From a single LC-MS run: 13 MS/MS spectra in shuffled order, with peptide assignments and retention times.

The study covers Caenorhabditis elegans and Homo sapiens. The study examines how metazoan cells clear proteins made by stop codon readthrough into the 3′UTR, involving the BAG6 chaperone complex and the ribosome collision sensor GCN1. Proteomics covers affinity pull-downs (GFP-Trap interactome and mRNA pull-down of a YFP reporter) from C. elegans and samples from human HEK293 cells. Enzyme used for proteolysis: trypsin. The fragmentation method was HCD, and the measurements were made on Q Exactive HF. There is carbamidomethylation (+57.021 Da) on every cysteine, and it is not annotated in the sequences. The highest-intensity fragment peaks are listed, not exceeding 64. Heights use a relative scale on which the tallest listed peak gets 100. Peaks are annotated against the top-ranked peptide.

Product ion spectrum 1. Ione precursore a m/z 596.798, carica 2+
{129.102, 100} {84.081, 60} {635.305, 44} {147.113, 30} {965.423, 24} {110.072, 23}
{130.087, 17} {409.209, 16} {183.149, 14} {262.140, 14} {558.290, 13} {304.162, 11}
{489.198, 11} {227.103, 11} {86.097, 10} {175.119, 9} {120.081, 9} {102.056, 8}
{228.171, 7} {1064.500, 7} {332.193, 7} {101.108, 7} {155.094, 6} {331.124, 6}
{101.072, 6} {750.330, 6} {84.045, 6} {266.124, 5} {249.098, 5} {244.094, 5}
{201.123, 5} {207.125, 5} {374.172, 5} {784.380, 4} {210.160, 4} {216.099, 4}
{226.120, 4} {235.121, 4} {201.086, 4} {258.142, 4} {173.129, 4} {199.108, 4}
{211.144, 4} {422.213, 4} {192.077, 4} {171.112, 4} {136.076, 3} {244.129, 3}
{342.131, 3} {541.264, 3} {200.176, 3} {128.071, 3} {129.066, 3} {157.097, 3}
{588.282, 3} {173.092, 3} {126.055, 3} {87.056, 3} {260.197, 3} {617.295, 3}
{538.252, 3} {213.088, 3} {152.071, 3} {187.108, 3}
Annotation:
y1+ +K	147.11
y2+ +D	262.14
y3+ +F	409.21
y4+ +E	538.25
y5+ +P	635.31
y6+ +D	750.33
y8+ +SQ	965.42
y9+ +V	1064.50
b2+ +KV	228.17
b5+ +SQD	558.29
b7+ +PE	784.38
y1-H2O+	129.10
y1-NH3+	130.09
y2-H2O+	244.13
y5-H2O+	617.30
b2-H2O+	210.16
b2-NH3+	211.14
b5-NH3+	541.26
a1+	101.11
a2+	200.18
precursor-NH3++	588.28
int SQD	331.12
int DPE	342.13
int PEF	374.17
int DPEF	489.20
Imm-E-H2O	84.05
Imm-K-NH3	84.08
Imm-Q	101.07
Imm-E	102.06
Imm-F	120.08
Peptide call: KVSQDPEFDK
Conf.: 0.99
tR = 24.8 min

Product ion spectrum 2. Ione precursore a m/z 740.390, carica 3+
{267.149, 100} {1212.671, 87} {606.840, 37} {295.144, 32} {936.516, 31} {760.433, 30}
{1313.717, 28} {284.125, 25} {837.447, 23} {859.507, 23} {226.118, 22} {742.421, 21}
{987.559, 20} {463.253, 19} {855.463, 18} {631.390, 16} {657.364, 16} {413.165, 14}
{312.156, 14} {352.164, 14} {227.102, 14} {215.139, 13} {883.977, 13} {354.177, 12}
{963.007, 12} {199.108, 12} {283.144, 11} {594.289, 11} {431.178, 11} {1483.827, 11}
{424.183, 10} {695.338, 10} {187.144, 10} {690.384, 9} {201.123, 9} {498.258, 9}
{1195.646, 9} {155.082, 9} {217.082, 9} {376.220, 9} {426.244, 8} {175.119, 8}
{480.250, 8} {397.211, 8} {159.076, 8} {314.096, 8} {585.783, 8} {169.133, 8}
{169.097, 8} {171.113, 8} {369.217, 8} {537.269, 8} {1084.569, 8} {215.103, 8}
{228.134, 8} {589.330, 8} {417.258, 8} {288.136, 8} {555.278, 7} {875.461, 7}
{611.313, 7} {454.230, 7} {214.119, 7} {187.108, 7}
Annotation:
y3+ +RNK	417.26
y5+ +TL	631.39
y6+ +E	760.43
y7+ +V	859.51
y8+ +Q	987.56
y10+ +PQ	1212.67
y10++	606.84
y11+ +T	1313.72
y11++	657.36
y13+ +GL	1483.83
y13++	742.42
y15++ +PE	855.46
y16++ +G	883.98
y18++ +GT	963.01
b2+ +FF	295.14
b3+ +G	352.16
y10-NH3+	1195.65
y16-NH3++	875.46
a2+	267.15
int GP	155.08
int GT	159.08
int GL	171.11
int LT-CO	187.14
int TP	199.11
int LT	215.14
int PQ	226.12
int PE	227.10
int QV	228.13
int GPE	284.13
int PQQ	354.18
int PEGL	397.21
int PEGLT	498.26
Peptide call: FFGTGPEGLTPQQVETLRNK
Conf.: 0.99
tR = 116.4 min

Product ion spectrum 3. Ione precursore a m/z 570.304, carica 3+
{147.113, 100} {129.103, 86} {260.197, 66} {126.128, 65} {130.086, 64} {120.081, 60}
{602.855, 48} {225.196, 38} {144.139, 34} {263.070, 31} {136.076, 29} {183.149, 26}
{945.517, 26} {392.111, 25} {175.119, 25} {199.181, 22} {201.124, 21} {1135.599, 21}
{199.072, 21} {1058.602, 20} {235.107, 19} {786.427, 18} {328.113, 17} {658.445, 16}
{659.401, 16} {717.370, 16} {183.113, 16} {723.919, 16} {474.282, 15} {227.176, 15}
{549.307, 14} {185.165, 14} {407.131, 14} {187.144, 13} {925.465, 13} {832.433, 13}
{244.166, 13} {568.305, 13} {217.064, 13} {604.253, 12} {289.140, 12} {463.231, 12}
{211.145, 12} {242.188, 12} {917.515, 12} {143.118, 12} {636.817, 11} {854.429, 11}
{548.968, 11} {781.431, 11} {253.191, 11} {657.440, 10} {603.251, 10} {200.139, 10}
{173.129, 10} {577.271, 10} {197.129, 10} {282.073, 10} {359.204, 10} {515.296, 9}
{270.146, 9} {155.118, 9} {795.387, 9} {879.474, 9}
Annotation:
y1+ +K	147.11
y2+ +L	260.20
y3++ +I	187.14
y11++	602.86
y12++ +L	659.40
y13++ +E	723.92
y14++ +D	781.43
b2+ +M(ox)D	263.07
b3+ +E	392.11
y1-H2O+	129.10
y1-NH3+	130.09
y2-H2O+	242.19
b2-CH4SO+	199.07
b3-CH4SO+	328.11
precursor-CH4SO+++	548.97
int GLFR	474.28
Imm-F	120.08
precursor-CH4SO+++ isotope	549.31
Peptide call: M(ox)DELGLFRGDSVILK
Conf.: 0.99
tR = 132.6 min

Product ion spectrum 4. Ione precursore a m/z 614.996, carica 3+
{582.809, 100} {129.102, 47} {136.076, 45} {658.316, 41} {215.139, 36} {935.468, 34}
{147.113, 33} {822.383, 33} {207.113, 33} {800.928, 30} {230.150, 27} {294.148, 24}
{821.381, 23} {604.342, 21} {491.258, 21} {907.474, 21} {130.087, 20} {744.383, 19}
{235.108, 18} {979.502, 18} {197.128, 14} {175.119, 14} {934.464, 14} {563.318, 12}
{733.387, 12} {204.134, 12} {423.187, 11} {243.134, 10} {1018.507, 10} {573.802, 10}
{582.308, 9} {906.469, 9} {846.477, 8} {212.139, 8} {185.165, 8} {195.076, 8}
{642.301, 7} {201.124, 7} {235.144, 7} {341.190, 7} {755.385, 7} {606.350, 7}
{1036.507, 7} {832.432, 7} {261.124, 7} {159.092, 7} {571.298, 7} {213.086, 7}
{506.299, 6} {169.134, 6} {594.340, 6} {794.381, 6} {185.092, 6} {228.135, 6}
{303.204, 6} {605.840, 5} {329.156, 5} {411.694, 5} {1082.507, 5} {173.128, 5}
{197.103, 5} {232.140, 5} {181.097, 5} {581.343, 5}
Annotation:
y1+ +R	175.12
y4+ +SQT	491.26
y5+ +L	604.34
y6+ +E	733.39
y7+ +L	846.48
y12++	744.38
y13++ +I	800.93
b2+ +EI	243.13
b5-H2O+	581.34
b8-H2O+	979.50
a2+	215.14
Imm-W	159.09
Peptide call: EIISRWPDLELSQTR
Conf.: 0.99
tR = 124.7 min

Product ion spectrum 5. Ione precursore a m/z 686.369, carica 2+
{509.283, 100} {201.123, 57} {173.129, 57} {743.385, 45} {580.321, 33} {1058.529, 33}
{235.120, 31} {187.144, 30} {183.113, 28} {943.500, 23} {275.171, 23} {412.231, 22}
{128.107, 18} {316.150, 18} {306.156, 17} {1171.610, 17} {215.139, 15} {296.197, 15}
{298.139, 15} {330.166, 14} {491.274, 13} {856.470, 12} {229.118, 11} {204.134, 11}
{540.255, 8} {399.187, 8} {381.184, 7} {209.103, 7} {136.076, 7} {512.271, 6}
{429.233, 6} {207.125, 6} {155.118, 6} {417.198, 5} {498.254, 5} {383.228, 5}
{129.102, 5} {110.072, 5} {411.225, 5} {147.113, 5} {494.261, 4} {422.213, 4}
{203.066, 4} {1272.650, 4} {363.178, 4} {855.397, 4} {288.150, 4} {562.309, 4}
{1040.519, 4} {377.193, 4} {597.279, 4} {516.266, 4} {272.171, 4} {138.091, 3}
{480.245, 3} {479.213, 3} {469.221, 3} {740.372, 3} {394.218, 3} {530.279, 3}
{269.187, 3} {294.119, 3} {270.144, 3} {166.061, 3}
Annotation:
y1+ +K	147.11
y2+ +G	204.13
y3+ +A	275.17
y4+ +H	412.23
y5+ +P	509.28
y6+ +A	580.32
y7+ +Y	743.39
y8+ +L	856.47
y9+ +S	943.50
y10+ +D	1058.53
y11+ +L	1171.61
y12+ +T	1272.65
b2+ +VT	201.12
b4+ +LD	429.23
b5+ +S	516.27
y1-H2O+	129.10
y4-H2O+	394.22
y10-H2O+	1040.52
b2-H2O+	183.11
b3-H2O+	296.20
b4-H2O+	411.23
b5-H2O+	498.25
a2+	173.13
int TL-CO	187.14
int DS	203.07
int PH-CO	207.13
int HA	209.10
int TL	215.14
int LD	229.12
int PH	235.12
int LDS-H2O	298.14
int APH	306.16
int LDS	316.15
int TLD	330.17
int PHAG	363.18
int APHA	377.19
int TLDS	417.20
int YAPH	469.22
int DSLY	479.21
Imm-H	110.07
Imm-Y	136.08
Peptide call: VTLDSLYAPHAGK
Conf.: 0.99
tR = 81.8 min

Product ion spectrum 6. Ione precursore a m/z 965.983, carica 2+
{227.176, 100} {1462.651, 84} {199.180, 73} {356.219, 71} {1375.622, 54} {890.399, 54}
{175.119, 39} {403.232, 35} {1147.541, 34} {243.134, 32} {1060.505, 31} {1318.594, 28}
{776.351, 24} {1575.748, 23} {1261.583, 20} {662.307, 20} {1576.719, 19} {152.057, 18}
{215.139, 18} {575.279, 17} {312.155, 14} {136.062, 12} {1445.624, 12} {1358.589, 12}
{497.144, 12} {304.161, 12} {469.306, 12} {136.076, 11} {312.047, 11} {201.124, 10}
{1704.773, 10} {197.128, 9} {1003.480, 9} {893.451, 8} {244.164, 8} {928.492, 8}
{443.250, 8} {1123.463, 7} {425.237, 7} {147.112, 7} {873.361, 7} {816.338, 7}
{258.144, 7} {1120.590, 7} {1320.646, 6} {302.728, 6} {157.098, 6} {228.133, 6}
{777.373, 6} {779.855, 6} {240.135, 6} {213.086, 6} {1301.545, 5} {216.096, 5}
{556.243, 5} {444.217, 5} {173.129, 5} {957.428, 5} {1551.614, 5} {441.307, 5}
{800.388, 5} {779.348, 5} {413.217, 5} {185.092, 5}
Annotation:
y1+ +R	175.12
y2+ +E	304.16
y3+ +V	403.23
y5+ +GD	575.28
y6+ +S	662.31
y7+ +N	776.35
y8+ +N	890.40
y9+ +I	1003.48
y10+ +G	1060.51
y11+ +S	1147.54
y12+ +N	1261.58
y13+ +G	1318.59
y14+ +G	1375.62
y15+ +S	1462.65
y16+ +L	1575.75
y17+ +E	1704.77
b2+ +IL	227.18
b3+ +E	356.22
b4+ +L	469.31
y8-NH3+	873.36
y14-NH3+	1358.59
y15-NH3+	1445.62
y16-NH3++	779.86
a2+	199.18
a4+	441.31
int LS-CO	173.13
int LS	201.12
int LE-CO	215.14
int IN	228.13
int LSG-H2O	240.14
int LE	243.13
int LSG	258.14
int LELS	443.25
Peptide call: ILELSGGNSGINNSGDVER
Conf.: 0.99
tR = 88.7 min

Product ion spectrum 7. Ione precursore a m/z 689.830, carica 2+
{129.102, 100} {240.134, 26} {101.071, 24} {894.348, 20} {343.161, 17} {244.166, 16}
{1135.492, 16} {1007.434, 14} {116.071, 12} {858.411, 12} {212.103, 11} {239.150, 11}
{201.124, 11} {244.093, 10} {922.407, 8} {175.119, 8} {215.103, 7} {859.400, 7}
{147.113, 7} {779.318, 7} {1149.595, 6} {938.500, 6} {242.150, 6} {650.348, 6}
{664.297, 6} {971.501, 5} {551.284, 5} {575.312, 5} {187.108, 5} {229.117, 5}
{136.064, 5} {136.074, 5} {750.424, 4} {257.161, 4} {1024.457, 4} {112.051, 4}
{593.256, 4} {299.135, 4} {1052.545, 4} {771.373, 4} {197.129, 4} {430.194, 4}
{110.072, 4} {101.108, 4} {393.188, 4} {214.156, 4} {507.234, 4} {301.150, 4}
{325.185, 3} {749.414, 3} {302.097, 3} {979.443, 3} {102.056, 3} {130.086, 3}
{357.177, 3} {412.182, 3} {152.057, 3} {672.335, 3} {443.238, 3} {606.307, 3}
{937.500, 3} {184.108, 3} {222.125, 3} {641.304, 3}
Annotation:
y1+ +P	116.07
y2+ +K	244.17
b3+ +KGD	301.15
b4+ +E	430.19
b5+ +Y	593.26
b6+ +A	664.30
b7+ +D	779.32
b8+ +D	894.35
b9+ +L	1007.43
b10+ +Q	1135.49
b4-H2O+	412.18
a1+	101.11
a9+	979.44
int GDE	302.10
int DLQ	357.18
Imm-Q	101.07
Imm-E	102.06
Imm-Y	136.07
Peptide call: KGDEYADDLQKP
Conf.: 0.99
tR = 44.6 min

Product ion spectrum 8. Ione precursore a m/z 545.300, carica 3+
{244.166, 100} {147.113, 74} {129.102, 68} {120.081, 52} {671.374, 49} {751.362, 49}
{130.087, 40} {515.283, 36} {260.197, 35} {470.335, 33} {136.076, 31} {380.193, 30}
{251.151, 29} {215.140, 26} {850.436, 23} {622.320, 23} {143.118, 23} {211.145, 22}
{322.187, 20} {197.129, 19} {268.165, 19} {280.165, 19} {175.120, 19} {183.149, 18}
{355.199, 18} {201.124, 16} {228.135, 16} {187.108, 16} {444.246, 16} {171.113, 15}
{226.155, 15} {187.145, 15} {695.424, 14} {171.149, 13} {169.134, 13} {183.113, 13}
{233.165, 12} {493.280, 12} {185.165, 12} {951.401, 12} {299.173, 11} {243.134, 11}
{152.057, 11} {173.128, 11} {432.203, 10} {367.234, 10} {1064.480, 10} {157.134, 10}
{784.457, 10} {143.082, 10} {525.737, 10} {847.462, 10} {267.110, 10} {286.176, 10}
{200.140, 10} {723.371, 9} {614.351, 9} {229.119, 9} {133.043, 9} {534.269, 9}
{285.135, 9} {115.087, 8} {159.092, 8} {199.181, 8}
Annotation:
y1+ +K	147.11
y2+ +P	244.17
y3++ +E	187.11
y4+ +A	444.25
y5+ +A	515.28
y6+ +V	614.35
y7+ +G	671.37
y8+ +L	784.46
b2+ +IH	251.15
b3+ +E	380.19
b4+ +L	493.28
b5+ +E	622.32
b6+ +E	751.36
b7+ +V	850.44
y1-H2O+	129.10
y1-NH3+	130.09
y2-H2O+	226.16
y3-H2O+	355.20
a6+	723.37
int AA-CO	115.09
int AA	143.08
int LG-CO	143.12
int LG	171.11
int EV-CO	201.12
int EL-CO	215.14
int GVA	228.14
int EV	229.12
int EL	243.13
int HE	267.11
int GVAA	299.17
Peptide call: IHELEEVLGVAAEPK
Conf.: 0.99
tR = 115.5 min

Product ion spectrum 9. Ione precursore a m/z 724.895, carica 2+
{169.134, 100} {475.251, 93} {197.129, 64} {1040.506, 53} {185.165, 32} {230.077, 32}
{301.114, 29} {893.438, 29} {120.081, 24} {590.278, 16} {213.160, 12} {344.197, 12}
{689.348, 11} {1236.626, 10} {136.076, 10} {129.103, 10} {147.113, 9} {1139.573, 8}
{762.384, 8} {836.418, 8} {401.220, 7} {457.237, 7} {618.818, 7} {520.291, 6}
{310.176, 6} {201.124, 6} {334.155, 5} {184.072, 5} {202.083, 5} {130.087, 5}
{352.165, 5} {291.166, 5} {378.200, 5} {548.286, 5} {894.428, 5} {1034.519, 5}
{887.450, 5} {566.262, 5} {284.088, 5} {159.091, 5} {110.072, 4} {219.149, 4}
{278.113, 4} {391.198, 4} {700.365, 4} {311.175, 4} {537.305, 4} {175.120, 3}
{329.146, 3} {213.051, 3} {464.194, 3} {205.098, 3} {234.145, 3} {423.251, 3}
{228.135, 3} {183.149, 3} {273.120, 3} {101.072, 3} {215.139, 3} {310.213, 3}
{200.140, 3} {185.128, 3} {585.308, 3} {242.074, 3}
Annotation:
y1+ +K	147.11
y2+ +S	234.15
y3+ +G	291.17
y4+ +S	378.20
y5+ +P	475.25
y6+ +D	590.28
y7+ +V	689.35
y8+ +F	836.42
y9+ +G	893.44
y10+ +F	1040.51
y11+ +V	1139.57
y12+ +P	1236.63
y12++	618.82
b2+ +IV	213.16
b3+ +P	310.21
y1-H2O+	129.10
y1-NH3+	130.09
y5-H2O+	457.24
a2+	185.17
int VP-CO	169.13
int VP	197.13
int FG	205.10
int PSGS	329.15
int PVF	344.20
int FGF	352.17
int PVFG	401.22
int PVFGF	548.29
Imm-F	120.08
Peptide call: IVPVFGFVDPSGSK
Conf.: 0.99
tR = 141.7 min

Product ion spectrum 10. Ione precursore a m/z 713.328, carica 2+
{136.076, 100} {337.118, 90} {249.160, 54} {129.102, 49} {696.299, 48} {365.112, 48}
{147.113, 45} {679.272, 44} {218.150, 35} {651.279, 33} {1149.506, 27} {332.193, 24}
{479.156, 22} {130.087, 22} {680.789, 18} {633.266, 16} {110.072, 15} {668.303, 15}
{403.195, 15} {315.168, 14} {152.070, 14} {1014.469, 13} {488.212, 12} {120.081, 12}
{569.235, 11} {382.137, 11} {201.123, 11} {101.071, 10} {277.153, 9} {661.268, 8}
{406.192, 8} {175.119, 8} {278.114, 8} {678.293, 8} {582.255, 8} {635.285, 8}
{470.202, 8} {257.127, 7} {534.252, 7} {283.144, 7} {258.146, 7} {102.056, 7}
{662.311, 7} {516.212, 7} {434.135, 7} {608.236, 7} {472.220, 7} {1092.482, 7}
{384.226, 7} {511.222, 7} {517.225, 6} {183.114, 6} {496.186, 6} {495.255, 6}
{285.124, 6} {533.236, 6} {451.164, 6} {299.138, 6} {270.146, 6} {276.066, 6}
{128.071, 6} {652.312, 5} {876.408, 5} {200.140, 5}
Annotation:
y1+ +K	147.11
y4+ +SGD	406.19
y5+ +Q	534.25
y6+ +Q	662.31
y8+ +DV	876.41
y10+ +SE	1092.48
y11+ +G	1149.51
b2+ +YL	277.15
y1-H2O+	129.10
y1-NH3+	130.09
y5-NH3+	517.23
b4-H2O+	403.20
a2+	249.16
int LGS	258.15
Imm-Q	101.07
Imm-E	102.06
Imm-Y	136.08
Peptide call: YLGSEDVQQSGDK
Conf.: 0.99
tR = 40.2 min

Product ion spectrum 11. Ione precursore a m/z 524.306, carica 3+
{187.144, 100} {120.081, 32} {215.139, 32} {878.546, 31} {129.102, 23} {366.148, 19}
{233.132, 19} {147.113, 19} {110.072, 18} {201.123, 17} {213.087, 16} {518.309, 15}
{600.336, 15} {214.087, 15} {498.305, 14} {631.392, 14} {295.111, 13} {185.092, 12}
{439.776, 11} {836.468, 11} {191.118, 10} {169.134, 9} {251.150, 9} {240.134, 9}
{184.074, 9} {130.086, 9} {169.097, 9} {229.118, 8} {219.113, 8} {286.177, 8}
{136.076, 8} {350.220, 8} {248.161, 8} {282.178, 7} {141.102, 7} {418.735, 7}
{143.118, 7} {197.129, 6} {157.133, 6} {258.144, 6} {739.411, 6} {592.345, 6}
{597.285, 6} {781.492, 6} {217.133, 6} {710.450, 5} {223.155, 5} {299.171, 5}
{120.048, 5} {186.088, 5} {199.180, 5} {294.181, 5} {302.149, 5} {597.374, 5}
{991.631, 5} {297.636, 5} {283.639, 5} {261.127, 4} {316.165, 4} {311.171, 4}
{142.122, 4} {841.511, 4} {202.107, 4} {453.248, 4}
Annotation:
y1+ +K	147.11
y2+ +T	248.16
y4+ +HI	498.31
y5+ +V	597.37
y6+ +L	710.45
y7+ +A	781.49
y8+ +P	878.55
y8++	439.78
y9+ +L	991.63
b2+ +TL	215.14
b3+ +A	286.18
y1-H2O+	129.10
y1-NH3+	130.09
b2-H2O+	197.13
a2+	187.14
int PA-CO	141.10
int PA	169.10
int AF-CO	191.12
int AF	219.11
int HI-CO	223.16
int M(ox)L-CO	233.13
int HI	251.15
int M(ox)L	261.13
int FM(ox)	295.11
int LVH	350.22
int AFM(ox)	366.15
int PALVH	518.31
int PALVHI	631.39
Imm-H	110.07
Imm-F	120.08
Peptide call: TLAFM(ox)LPALVHITK
Conf.: 0.99
tR = 141.8 min

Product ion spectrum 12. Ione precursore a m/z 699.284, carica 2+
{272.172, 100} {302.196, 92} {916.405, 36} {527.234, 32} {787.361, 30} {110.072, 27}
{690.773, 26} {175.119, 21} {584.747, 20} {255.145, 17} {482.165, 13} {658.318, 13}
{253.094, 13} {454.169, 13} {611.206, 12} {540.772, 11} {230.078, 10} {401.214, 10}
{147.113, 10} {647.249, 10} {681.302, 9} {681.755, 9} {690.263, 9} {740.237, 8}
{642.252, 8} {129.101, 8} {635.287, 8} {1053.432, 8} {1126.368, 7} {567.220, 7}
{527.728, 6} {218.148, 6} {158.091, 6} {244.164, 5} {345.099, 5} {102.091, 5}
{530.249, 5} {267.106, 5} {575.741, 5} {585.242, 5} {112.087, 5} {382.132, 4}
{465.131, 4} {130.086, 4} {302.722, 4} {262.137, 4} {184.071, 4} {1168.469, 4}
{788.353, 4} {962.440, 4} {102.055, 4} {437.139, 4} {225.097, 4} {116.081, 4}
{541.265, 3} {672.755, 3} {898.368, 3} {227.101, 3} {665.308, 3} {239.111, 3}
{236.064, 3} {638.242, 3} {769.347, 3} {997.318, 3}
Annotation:
y1+ +R	175.12
y2+ +P	272.17
y3+ +E	401.21
y4+ +E	530.25
y5+ +Q	658.32
y6+ +E	787.36
y7+ +E	916.41
y8++ +H	527.23
y9+ +D	1168.47
y9++	584.75
y10++ +D	642.25
b2+ +ND	230.08
b3+ +D	345.10
b4+ +H	482.17
b5+ +E	611.21
b6+ +E	740.24
y1-NH3+	158.09
y2-NH3+	255.15
y6-H2O+	769.35
y9-H2O++	575.74
b4-NH3+	465.13
a4+	454.17
precursor-NH3++	690.77
int DH-CO	225.10
int EP	227.10
int DH	253.09
Imm-E	102.06
Imm-H	110.07
Imm-R-NH3	112.09
Peptide call: NDDHEEQEEPR
Conf.: 0.99
tR = 11.1 min

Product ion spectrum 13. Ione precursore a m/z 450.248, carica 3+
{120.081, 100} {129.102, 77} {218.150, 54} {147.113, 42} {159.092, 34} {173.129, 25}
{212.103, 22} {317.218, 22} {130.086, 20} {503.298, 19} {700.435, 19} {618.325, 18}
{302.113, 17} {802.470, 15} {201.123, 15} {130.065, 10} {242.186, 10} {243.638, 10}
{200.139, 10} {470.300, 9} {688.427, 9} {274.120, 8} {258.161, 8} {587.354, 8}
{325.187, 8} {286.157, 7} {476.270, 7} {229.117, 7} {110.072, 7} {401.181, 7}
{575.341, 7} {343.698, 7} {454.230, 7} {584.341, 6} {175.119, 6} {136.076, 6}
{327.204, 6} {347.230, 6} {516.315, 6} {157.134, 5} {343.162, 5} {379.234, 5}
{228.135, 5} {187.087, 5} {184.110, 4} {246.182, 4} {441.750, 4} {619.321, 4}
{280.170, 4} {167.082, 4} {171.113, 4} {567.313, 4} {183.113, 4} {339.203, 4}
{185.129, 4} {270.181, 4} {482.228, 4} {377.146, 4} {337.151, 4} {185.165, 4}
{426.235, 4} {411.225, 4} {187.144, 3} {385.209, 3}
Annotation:
y1+ +K	147.11
y2+ +A	218.15
y3+ +V	317.22
y4+ +W	503.30
y5+ +D	618.33
b2+ +LK	242.19
b4+ +LD	470.30
b5+ +N	584.34
y1-H2O+	129.10
y1-NH3+	130.09
y2-H2O+	200.14
y2-NH3+	201.12
y4-NH3++	243.64
b5-NH3+	567.31
int VA	171.11
int LD	229.12
int WV-CO	258.16
int DW-CO	274.12
int WV	286.16
int DW	302.11
int LDN	343.16
int DNF	377.15
int DWV	401.18
Imm-F	120.08
Imm-W	159.09
Peptide call: LKLDNFDWVAK
Conf.: 0.99
tR = 120.1 min